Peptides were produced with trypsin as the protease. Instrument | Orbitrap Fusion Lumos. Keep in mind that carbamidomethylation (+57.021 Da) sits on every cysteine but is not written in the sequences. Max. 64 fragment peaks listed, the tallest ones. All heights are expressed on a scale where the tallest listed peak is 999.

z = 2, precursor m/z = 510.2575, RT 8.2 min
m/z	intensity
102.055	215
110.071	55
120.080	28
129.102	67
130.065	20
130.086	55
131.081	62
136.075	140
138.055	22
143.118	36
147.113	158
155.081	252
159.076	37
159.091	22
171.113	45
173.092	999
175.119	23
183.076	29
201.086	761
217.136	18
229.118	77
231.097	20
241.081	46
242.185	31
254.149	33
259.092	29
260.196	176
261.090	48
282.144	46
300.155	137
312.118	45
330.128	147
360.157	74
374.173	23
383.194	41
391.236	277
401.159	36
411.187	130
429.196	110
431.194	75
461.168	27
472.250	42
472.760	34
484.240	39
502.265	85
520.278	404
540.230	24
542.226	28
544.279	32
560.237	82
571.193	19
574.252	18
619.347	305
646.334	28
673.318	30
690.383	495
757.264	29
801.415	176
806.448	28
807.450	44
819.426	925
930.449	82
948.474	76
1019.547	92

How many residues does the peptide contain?
9 residues in total.

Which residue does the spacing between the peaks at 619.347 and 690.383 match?
A residue mass of 71.037, that of alanine (A), matches the observed gap of 71.036.

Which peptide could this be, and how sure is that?
1. AEEAVEMLK (confidence 0.99)

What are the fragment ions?
173.092 (a2), 819.426 (y7), 201.086 (b2), 690.383 (y6), 520.278 (y4), 619.347 (y5), 391.236 (y3), 102.055 (imm E), 260.196 (y2), 801.415 (y7-H2O), 147.113 (y1), 330.128 (b3), 300.155 (internal EAV), 429.196 (internal EEAV), 502.265 (y4-H2O), 930.449 (y8-H2O), 229.118 (internal VE), 948.474 (y8), 431.194 (internal AVEM), 360.157 (internal VEM), 129.102 (y1-H2O), 130.086 (y1-NH3), 261.090 (internal EM), 282.144 (internal EAV-H2O), 241.081 (internal EE-H2O), 171.113 (internal AV), 312.118 (b3-H2O), 143.118 (internal AV-CO), 242.185 (y2-H2O), 259.092 (internal EE), 183.076 (b2-H2O), 374.173 (internal EML), 231.097 (internal EE-CO)

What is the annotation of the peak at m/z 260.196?
Ion y2 is the peak at m/z 260.196: the last 2 residues (LK), charge 1+.

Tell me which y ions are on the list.
y1, y2, y3, y4, y5, y6, y7 and y8.

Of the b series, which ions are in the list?
b2 and b3.